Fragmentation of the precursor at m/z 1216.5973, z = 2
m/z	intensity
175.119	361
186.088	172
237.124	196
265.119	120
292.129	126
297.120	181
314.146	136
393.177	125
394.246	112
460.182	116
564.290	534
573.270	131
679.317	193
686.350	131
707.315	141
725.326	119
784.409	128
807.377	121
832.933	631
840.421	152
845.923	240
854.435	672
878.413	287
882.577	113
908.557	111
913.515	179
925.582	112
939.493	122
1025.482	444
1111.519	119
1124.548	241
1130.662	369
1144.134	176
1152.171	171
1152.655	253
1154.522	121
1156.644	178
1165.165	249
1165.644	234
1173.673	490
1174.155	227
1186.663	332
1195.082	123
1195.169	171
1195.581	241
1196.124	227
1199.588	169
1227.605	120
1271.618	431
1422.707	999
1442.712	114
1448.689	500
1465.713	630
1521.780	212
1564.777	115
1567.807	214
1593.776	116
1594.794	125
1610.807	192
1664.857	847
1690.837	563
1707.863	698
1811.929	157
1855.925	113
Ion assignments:
- y1 +R, 175.12
- y5, 564.29
- y6 +D, 679.32
- y7 +Q, 807.38
- y8 +A, 878.41
- y9 +F, 1025.48
- y10 +V, 1124.55
- y11 +F, 1271.62
- y12 +K[Carbamyl], 1442.71
- y14 +PA, 1610.81
- y15 +P, 1707.86
- y15^2, 854.44
- b2 +TY, 265.12
- b3 +Q, 393.18
- b6 +GQF, 725.33
- y14-NH3, 1593.78
- y15-NH3, 1690.84
- y15-NH3^2, 845.92
- b6-H2O, 707.32
- a2, 237.12
- int. QGQ, 314.15
Candidate sequences:
* TYQGQFPPAK[Carbamyl]FVFAQDFQGGR | fairly high
Theoretical neutral mass: 2431.1709 Da
Intensity explained: 37%
Bond coverage: 13 of 20
Organism: Candidatus Nitrospira

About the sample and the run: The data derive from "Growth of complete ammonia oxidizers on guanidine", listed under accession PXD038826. Organism of origin: Candidatus Nitrospira inopinata. Cleaved with trypsin. Acquisition: HCD on Q Exactive HF.